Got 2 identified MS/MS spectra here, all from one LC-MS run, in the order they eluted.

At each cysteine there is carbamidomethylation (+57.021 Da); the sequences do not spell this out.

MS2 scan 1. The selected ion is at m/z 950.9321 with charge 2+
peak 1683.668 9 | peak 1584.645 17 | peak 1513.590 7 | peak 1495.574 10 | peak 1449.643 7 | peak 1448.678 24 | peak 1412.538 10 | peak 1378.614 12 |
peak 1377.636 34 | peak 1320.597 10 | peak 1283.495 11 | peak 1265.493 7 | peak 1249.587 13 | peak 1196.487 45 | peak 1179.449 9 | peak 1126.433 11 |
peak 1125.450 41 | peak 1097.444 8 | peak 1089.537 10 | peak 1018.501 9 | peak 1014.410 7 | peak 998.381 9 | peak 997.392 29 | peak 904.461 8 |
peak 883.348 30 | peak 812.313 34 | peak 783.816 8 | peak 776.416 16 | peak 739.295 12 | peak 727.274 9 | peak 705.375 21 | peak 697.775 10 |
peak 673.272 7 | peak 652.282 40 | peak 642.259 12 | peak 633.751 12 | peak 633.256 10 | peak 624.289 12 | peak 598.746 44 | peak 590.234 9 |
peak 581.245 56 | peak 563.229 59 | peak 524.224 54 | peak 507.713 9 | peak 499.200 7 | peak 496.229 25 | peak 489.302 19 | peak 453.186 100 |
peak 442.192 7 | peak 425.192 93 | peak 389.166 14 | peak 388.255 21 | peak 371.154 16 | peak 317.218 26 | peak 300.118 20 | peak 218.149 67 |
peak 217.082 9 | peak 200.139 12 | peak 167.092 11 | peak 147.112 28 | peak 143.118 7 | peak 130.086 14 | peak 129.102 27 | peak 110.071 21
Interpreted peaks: 147.11: y1 +K; 218.15: y2 +A; 317.22: y3 +V; 388.26: y4 +A; 489.30: y5 +T; 705.38: y7 +SE; 776.42: y8 +A; 1249.59: y12; 1377.64: y14 +GA; 1448.68: y15 +A; 453.19: b4; 524.22: b5 +A; 581.25: b6 +G; 652.28: b7 +A; 812.31: b8 +C; 883.35: b9 +A; 997.39: b10 +N; 499.20: b10 2+; 1125.45: b11 +Q; 563.23: b11 2+; 1196.49: b12 +A; 598.75: b12 2+; 642.26: b13 2+ +S; 1584.65: b16 +ETA; 129.10: y1-H2O; 130.09: y1-NH3; 200.14: y2-H2O; 590.23: b12-NH3 2+; 633.26: b13-H2O 2+; 633.75: b13-NH3 2+; 697.78: b14-H2O 2+; 783.82: b16-H2O 2+; 425.19: a4; 496.23: a5; 624.29: a7; 217.08: internal-SE; 389.17: internal-ASET; 110.07: immonium H
Best hit: (-17.03)-QFGHAGACANQASETAVAK (0.99)
Monoisotopic mass: 1899.8534 Da
Explained intensity: 82%
Cleavages seen: 15 of 18
Organism: Homo sapiens

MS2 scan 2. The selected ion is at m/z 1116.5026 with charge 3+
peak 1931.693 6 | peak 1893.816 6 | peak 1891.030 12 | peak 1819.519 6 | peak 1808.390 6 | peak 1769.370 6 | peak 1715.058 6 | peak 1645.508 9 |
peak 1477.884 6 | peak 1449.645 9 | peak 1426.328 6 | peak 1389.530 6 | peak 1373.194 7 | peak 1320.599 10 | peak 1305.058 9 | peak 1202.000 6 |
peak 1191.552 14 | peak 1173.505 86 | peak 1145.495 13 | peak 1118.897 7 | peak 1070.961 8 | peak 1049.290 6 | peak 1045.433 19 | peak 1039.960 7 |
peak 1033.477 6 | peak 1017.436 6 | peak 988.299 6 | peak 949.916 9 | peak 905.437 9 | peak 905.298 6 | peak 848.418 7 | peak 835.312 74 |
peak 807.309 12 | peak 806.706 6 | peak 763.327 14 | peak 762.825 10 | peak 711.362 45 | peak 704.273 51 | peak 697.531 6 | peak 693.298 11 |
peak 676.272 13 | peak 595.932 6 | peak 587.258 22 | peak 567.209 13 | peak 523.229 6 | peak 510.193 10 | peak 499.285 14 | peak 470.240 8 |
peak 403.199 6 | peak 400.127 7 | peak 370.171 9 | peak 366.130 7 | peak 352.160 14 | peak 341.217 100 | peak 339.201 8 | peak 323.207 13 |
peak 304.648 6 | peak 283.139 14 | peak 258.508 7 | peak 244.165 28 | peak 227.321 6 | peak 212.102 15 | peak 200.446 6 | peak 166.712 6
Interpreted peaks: 244.17: y2 +PK; 341.22: y3 +P; 499.29: y5 +GT; 711.36: y7 +PD; 848.42: y8 +H; 905.44: y9 +G; 1191.55: y12 +GTQ; 1320.60: y13 +E; 1449.65: y14 +E; 510.19: b4; 567.21: b5 +G; 704.27: b6 +H; 835.31: b7 +M; 1045.43: b9 +PL; 523.23: b9 2+; 1173.51: b10 +Q; 587.26: b10 2+; 949.92: b17 2+; 323.21: y3-H2O; 762.83: b14-H2O 2+; 763.33: b14-NH3 2+; 676.27: a6; 212.10: internal-PN; 283.14: internal-PNA; 339.20: internal-PLQ; 370.17: internal-PNAS; 470.24: internal-MPLQ
Best hit: (+42.01)-SENHGHMPLQPNASLNEEEGTQGHPDGTPPK (0.99)
Monoisotopic mass: 3346.4909 Da
Explained intensity: 70%
Cleavages seen: 15 of 30
Organism: Homo sapiens

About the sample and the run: The biological source of the sample is Homo sapiens. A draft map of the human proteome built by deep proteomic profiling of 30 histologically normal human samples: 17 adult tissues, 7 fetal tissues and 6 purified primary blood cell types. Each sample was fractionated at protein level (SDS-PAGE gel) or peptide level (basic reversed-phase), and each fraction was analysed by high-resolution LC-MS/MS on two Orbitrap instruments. The sample: clinical group: histologically normal; time: adult; material: B cells; extract: basic reversed-phase peptide fractionation; method: basic reversed-phase fractionation, LTQ Orbitrap Elite; fraction: 21. Fragmentation used: HCD.